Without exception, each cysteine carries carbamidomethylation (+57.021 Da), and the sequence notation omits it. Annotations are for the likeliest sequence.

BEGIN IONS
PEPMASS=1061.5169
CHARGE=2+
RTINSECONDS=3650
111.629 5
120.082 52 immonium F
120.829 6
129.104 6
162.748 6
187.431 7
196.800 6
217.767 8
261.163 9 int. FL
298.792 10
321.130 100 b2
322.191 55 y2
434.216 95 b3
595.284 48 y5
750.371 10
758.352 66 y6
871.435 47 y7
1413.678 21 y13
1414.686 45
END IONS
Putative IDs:
* [Acetyl]-MFLFQGNNGTVLYTGDFR (confidence 90%)
Modifications: acetylation on the N-terminus | Error: +9.6 ppm | Bond coverage: 7 of 17 | Order not shown by the fragments: M1-F2, F4-Q5, G6-V11, T14-D16, F17-R18

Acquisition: The sample material stems from Homo sapiens. Spectra were acquired by HCD fragmentation.